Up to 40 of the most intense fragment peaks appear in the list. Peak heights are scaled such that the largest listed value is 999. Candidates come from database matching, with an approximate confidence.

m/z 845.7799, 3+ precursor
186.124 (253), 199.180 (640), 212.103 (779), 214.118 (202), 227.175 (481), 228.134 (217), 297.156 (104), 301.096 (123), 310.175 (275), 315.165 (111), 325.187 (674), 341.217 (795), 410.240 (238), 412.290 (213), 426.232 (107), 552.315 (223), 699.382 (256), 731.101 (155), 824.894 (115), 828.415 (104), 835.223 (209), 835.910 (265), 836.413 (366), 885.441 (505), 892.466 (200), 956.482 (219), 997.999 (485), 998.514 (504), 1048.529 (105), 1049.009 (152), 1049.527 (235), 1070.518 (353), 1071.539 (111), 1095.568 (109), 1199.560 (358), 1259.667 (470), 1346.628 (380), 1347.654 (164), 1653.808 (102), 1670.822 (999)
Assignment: ILNVTPNLPNLFENAGEFK[GG]YK
Conf.: confident
Alternative assignments: none
Modified residues: a diglycine remnant of ubiquitin on K19 | Error: +0.4 ppm | Explained intensity: 77% | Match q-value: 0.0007 | Species: Mus musculus | Observed mass: 2534.318 Da | Cleavage: one end was not made by the enzyme | Residues whose order the peaks leave open: P6-N7, P9-L11, Y20-K21
Fragment assignments:
186.124 253 int NV-28
199.180 640 a(2)
212.103 779 int PN
214.118 202 int NV
227.175 481 b(2)
228.134 217 int LN
297.156 104 int NVT-18
301.096 123 unassigned
310.175 275 y(2)
315.165 111 int NVT
325.187 674 int PNL
341.217 795 b(3)
410.240 238 unassigned
412.290 213 unassigned
426.232 107 int TPNL
552.315 223 y(3)
699.382 256 y(4)
731.101 155 unassigned
824.894 115 unassigned
828.415 104 y(5)
835.223 209 unassigned
835.910 265 y(13)^2+
836.413 366 y(13)^2+ M+1
885.441 505 y(6)
892.466 200 y(14)^2+
956.482 219 y(7)
997.999 485 y(16)^2+
998.514 504 unassigned
1048.529 105 y(17)^2+
1049.009 152 unassigned
1049.527 235 unassigned
1070.518 353 y(8)
1071.539 111 unassigned
1095.568 109 unassigned
1199.560 358 y(9)
1259.667 470 unassigned
1346.628 380 y(10)
1347.654 164 unassigned
1653.808 102 y(13)-17
1670.822 999 y(13)

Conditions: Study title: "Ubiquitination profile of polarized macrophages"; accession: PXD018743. Derived from Mus musculus. Sample conditions: material: macrophages; treatment: interleukin-4; extract: K-ε-GG ubiquitin remnant peptide enrichment. The peptides result from digestion with trypsin. MS2 spectra: HCD, acquired on Q Exactive.